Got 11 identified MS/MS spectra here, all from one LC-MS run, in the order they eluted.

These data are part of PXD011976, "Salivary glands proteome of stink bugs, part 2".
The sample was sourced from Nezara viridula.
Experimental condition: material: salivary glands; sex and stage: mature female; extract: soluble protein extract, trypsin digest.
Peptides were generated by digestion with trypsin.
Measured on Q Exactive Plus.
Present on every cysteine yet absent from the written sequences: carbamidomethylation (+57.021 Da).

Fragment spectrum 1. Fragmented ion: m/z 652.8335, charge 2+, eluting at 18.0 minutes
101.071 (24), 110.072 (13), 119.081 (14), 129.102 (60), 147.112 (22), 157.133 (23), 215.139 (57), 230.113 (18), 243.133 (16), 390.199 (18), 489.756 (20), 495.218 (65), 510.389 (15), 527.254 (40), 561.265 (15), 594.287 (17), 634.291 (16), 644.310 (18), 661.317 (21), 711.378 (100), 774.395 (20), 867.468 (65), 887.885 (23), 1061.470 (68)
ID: [-17.0265]-QPTQGVALHNEK
Assignment confidence: 99%
Chemical formula: C56H89N17O19
Cleavages seen: 6 of 11
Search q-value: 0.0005
Protein match: Diphthine--ammonia ligase (NEZAVI_LOCUS127, A0A9P0E1R6)
Protein positions: 70-81
Matched peaks: y6+ = 711.38, b5+ = 495.22, y8+ = 867.47, y1-H2O+ = 129.10, y4+ = 527.25, imm Q = 101.07, y1+ = 147.11, y9-NH3++ = 489.76, y3+ = 390.20, int TQ = 230.11, b6+ = 594.29, imm H = 110.07

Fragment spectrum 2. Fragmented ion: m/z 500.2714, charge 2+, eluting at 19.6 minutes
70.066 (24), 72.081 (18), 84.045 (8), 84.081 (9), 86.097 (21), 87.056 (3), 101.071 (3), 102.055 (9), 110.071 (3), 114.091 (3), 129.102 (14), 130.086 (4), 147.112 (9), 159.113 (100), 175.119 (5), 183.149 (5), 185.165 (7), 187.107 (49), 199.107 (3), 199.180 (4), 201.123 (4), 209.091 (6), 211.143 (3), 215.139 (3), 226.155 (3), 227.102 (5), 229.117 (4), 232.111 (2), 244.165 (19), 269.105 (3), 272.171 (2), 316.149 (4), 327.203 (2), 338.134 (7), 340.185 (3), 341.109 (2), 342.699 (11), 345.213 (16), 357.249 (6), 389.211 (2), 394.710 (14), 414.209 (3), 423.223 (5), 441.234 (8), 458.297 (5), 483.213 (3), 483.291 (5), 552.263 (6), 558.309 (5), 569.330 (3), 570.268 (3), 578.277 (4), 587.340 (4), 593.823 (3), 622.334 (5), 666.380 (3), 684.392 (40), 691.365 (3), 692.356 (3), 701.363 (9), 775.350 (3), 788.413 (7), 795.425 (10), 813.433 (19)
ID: SVEPELTPK
Assignment confidence: 99%
Chemical formula: C44H74N10O16
Cleavages seen: 7 of 8
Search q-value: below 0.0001
Protein match: TOG domain-containing protein (NEZAVI_LOCUS11281, A0A9P0HI52)
Protein positions: 816-824
Matched peaks: a2+ = 159.11, b2+ = 187.11, y6+ = 684.39, imm P = 70.07, imm L/I = 86.10, y2+ = 244.17, y7+ = 813.43, imm V = 72.08, y3+ = 345.21, y1-H2O+ = 129.10, y6++ = 342.70, y7-H2O+ = 795.43, imm K-NH3 = 84.08, imm E = 102.06, y1+ = 147.11, int PELT = 441.23, imm E-H2O = 84.05, int EP-H2O = 209.09, int EP = 227.10, y4+ = 458.30, int VE = 229.12, b3+ = 316.15, y1-NH3+ = 130.09, int VE-CO = 201.12, y5+ = 587.34, y6-H2O+ = 666.38, int PEL = 340.19, int TP = 199.11, y2-H2O+ = 226.16, int LT = 215.14, y5-H2O+ = 569.33, y3-H2O+ = 327.20

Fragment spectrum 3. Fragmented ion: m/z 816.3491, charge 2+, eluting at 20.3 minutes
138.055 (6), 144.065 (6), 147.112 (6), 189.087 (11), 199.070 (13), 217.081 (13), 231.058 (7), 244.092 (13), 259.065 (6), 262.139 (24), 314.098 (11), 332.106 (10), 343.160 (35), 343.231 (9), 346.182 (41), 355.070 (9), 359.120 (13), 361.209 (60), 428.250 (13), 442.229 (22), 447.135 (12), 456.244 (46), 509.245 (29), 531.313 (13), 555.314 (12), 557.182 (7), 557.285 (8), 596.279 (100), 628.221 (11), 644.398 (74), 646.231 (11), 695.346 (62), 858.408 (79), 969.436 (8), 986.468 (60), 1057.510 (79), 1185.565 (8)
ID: DTDDQAQYVSYGNR
Assignment confidence: 99%
Chemical formula: C67H98N20O28
Cleavages seen: 10 of 13
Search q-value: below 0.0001
Protein match: WD repeat-containing protein 43 (NEZAVI_LOCUS6010, A0A9P0H5G8)
Protein positions: 354-367
Matched peaks: y5+ = 596.28, y7+ = 858.41, y9+ = 1057.51, y6+ = 695.35, y8+ = 986.47, y3+ = 346.18, y4+ = 509.25, int DDQ = 359.12, b2+ = 217.08, b2-H2O+ = 199.07, int DQ = 244.09, b4+ = 447.14, b3-H2O+ = 314.10, b6-H2O+ = 628.22, b6+ = 646.23, a2+ = 189.09, b3+ = 332.11, y10+ = 1185.57, y8-NH3+ = 969.44, b5-H2O+ = 557.18

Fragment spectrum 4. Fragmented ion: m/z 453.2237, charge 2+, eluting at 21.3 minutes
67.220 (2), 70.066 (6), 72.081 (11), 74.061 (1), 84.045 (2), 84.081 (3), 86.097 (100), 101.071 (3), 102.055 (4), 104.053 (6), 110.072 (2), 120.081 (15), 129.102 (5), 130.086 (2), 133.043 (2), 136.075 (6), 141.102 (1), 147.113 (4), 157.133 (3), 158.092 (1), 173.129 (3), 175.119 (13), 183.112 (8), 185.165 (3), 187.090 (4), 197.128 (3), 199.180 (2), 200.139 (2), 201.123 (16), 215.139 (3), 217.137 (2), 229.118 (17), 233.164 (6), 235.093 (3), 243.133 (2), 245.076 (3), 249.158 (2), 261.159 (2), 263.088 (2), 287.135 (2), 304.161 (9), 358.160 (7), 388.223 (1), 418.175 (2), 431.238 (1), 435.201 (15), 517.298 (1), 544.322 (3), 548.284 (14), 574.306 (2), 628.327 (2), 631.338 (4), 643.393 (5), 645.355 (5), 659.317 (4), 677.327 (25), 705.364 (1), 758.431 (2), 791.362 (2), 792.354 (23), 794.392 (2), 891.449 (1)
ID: LDELMER
Assignment confidence: 99%
Chemical formula: C37H64N10O14S
Cleavages seen: 6 of 6
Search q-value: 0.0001
Matched peaks: imm L/I = 86.10, y5+ = 677.33, y6+ = 792.35, b2+ = 229.12, a2+ = 201.12, y3+ = 435.20, y4+ = 548.28, y1+ = 175.12, y2+ = 304.16, b3+ = 358.16, imm M = 104.05, y5-H2O+ = 659.32, imm E = 102.06, int EL-CO = 215.14, int DE = 245.08, imm E-H2O = 84.05, int EL = 243.13, y3-NH3+ = 418.18, y2-NH3+ = 287.14, y1-NH3+ = 158.09

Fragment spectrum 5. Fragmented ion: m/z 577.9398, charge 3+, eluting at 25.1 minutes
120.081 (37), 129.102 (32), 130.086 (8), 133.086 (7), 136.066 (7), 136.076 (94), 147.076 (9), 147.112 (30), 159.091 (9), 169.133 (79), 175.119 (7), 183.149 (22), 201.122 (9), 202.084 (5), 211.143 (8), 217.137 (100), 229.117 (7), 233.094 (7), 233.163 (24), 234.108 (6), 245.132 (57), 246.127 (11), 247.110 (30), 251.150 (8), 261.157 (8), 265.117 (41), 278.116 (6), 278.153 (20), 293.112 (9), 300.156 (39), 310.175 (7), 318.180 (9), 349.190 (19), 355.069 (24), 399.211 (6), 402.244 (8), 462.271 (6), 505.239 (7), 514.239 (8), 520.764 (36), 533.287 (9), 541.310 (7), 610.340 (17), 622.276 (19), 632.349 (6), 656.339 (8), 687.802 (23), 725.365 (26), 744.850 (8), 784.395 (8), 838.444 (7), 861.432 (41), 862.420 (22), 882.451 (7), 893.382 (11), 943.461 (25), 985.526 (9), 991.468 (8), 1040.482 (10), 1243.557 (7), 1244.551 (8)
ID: LMIMTDQDQDGSHIK
Assignment confidence: 99%
Chemical formula: C71H118N20O26S2
Cleavages seen: 7 of 14
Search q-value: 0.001
Protein match: DNA topoisomerase 2 (NEZAVI_LOCUS7975, A0A9P0MPM6)
Protein positions: 524-538
Matched peaks: a2+ = 217.14, b2+ = 245.13, y1-H2O+ = 129.10, y1+ = 147.11, y12++ = 687.80, y11++ = 622.28, y1-NH3+ = 130.09, y6+ = 656.34, y7+ = 784.40, y11+ isotope = 1244.55, y5+ = 541.31, y9-H2O++ = 505.24, y11+ = 1243.56
Likely interfering peptide: AVFIDGGIHAR (2+, m/z 578.32): y1+ = 175.12, b3+ = 318.18, y6+ = 610.34, y7+ = 725.37, y9+ = 985.53

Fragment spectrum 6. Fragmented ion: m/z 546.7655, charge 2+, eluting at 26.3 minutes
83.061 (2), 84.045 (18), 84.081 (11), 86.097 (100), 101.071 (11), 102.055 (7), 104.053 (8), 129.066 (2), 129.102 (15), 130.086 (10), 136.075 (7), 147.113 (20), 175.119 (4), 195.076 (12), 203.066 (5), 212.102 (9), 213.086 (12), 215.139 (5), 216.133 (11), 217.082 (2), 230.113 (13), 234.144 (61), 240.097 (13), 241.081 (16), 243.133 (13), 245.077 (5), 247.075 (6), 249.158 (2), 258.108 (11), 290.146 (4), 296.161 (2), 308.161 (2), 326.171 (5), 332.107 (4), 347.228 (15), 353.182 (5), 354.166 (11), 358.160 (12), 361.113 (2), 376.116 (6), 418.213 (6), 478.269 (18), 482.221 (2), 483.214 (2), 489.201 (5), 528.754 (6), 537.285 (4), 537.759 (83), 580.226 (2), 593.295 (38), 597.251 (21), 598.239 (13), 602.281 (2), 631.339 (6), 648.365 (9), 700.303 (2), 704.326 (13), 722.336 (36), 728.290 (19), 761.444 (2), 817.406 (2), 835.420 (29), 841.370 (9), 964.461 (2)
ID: QELEDMISK
Assignment confidence: 99%
Chemical formula: C45H77N11O18S
Cleavages seen: 8 of 8
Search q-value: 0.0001
Protein match: K Homology domain-containing protein (NEZAVI_LOCUS5212, A0A9P0H3T1)
Protein positions: 466-474
Matched peaks: imm L/I = 86.10, parent-H2O++ = 537.76, y2+ = 234.14, y5+ = 593.30, y6+ = 722.34, y7+ = 835.42, b5-H2O+ = 597.25, y1+ = 147.11, b6-H2O+ = 728.29, imm E-H2O = 84.05, y4+ = 478.27, b2-NH3+ = 241.08, y1-H2O+ = 129.10, y3+ = 347.23, int EL = 243.13, b5-NH3+ = 598.24, a2+ = 230.11, b2-H2O+ = 240.10, y6-H2O+ = 704.33, int LED = 358.16, imm K-NH3 = 84.08, a1+ = 101.07, b3-NH3+ = 354.17, b2+ = 258.11, y2-H2O+ = 216.13, y1-NH3+ = 130.09, b7-H2O+ = 841.37, imm M = 104.05, imm E = 102.06, int DM = 247.08, y7++ = 418.21, int EDM = 376.12, int EL-CO = 215.14, b3-H2O+ = 353.18, int LEDM = 489.20, int ED = 245.08, y8+ = 964.46, y7-H2O+ = 817.41, int ED-CO = 217.08, b4-H2O+ = 482.22

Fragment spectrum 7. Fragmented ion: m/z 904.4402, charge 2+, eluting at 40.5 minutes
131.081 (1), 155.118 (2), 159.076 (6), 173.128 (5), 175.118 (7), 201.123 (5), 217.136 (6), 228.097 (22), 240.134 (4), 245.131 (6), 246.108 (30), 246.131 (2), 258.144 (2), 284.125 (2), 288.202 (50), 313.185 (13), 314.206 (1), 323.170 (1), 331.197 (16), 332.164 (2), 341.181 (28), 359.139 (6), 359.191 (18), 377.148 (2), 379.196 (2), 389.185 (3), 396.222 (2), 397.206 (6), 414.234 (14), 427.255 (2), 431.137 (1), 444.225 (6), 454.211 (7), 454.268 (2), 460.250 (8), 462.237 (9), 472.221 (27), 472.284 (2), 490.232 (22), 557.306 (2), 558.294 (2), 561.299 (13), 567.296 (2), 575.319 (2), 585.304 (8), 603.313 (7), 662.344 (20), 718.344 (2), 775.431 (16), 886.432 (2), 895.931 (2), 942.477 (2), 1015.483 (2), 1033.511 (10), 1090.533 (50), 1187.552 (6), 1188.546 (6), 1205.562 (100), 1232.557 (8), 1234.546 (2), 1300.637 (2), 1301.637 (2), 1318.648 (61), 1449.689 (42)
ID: TGSIMIDGEELTTGDLR
Assignment confidence: 99%
Chemical formula: C74H126N20O30S
Cleavages seen: 13 of 16
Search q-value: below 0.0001
Protein match: Isoleucine--tRNA ligase, cytoplasmic (NEZAVI_LOCUS10695, A0A9P0HGT8)
Protein positions: 932-948
Matched peaks: y11+ = 1205.56, y12+ = 1318.65, y2+ = 288.20, y10+ = 1090.53, y13+ = 1449.69, b3+ = 246.11, b4-H2O+ = 341.18, b5-H2O+ = 472.22, b5+ = 490.23, b3-H2O+ = 228.10, y6+ = 662.34, b4+ = 359.19, y7+ = 775.43, a4+ = 331.20, y5+ = 561.30, y9+ = 1033.51, a5+ = 462.24, b6-H2O+ = 585.30, y4+ = 460.25, y1+ = 175.12, b6+ = 603.31, int IM-CO = 217.14, y11-NH3+ = 1188.55, b2+ = 159.08, int IM = 245.13, y11-H2O+ = 1187.55, y8-NH3++ = 444.23, int SI = 201.12, int SI-CO = 173.13, int GSI-H2O = 240.13, int GSIM = 389.19, int SIM = 332.16, y12-H2O+ isotope = 1301.64, b7+ = 718.34, parent-NH3++ = 895.93, a6+ = 575.32, int GSI = 258.14, y12-H2O+ = 1300.64, a2+ = 131.08, int DGEE = 431.14

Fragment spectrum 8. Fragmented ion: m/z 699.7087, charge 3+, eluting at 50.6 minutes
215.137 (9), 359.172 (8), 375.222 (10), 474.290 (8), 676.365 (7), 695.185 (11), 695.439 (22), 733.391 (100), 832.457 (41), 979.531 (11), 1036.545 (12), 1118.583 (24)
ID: DKNIFITGATGFVGMAVVEK
Assignment confidence: 90%
Chemical formula: C95H153N23O28S
Cleavages seen: 7 of 19
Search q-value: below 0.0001
Protein match: Fatty acyl-CoA reductase (NEZAVI_LOCUS6801, A0A9P0H7A8)
Protein positions: 12-31
Matched peaks: y7+ = 733.39, b7+ = 832.46, b11+ = 1118.58, y10+ = 1036.55, y9+ = 979.53, y3+ = 375.22, int IT = 215.14, int VGMA = 359.17, y4+ = 474.29, y6+ = 676.37

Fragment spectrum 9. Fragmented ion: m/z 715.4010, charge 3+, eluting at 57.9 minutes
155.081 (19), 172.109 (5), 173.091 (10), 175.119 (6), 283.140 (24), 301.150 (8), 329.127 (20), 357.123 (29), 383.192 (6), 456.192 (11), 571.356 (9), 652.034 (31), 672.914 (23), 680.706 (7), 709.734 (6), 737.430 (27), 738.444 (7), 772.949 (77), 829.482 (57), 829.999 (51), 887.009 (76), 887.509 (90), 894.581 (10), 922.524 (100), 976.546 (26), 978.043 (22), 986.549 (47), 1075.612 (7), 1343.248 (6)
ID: ATQADIAEFFRPIIPVSIR
Assignment confidence: 99%
Chemical formula: C99H158N26O27
Cleavages seen: 10 of 18
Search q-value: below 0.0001
Protein match: RRM domain-containing protein (NEZAVI_LOCUS13566, A0A9P0HPG4)
Protein positions: 358-376
Matched peaks: y16++ = 922.52, y15++ isotope = 887.51, y13++ = 772.95, y15++ = 887.01, y14++ = 829.48, y17++ = 986.55, y12++ = 737.43, b18-H2O++ = 976.55, b3-H2O+ = 283.14, y11++ = 672.91, y17-NH3++ = 978.04, b2-H2O+ = 155.08, y8+ = 894.58, b2+ = 173.09, y5+ = 571.36, b3+ = 301.15, parent-NH3+++ = 709.73, y1+ = 175.12

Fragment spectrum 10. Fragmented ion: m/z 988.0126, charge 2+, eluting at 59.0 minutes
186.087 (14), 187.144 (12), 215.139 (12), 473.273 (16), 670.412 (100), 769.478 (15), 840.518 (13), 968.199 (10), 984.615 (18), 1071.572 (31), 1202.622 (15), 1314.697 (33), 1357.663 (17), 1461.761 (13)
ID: GQLSQFIDDMAVPEALIK
Assignment confidence: 90%
Chemical formula: C88H143N21O28S
Cleavages seen: 6 of 17
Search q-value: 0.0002
Protein match: Vacuolar protein sorting-associated protein 52 homolog (NEZAVI_LOCUS55, A0A9P0GWB9)
Protein positions: 117-134
Matched peaks: y6+ = 670.41, y12+ = 1314.70, y7+ = 769.48, b2+ = 186.09, y13+ = 1461.76, y8+ = 840.52

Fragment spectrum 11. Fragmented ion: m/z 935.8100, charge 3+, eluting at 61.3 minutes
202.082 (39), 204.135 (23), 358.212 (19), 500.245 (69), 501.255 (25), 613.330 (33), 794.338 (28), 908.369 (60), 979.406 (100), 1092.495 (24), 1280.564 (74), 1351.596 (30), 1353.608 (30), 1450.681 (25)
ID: SNINAILTGNPFLVASTIANNCANMGK
Assignment confidence: 90%
Chemical formula: C119H197N35O39S2
Cleavages seen: 11 of 26
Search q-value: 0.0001
Protein match: Neuropeptide (NEZAVI_LOCUS7251, A0A9P0H8M8)
Protein positions: 56-82
Matched peaks: y9+ = 979.41, y12+ = 1280.56, b5+ = 500.25, y8+ = 908.37, b2+ = 202.08, b6+ = 613.33, y13+ = 1351.60, y7+ = 794.34, y14+ = 1450.68, y10+ = 1092.50, y2+ = 204.14, int PFL = 358.21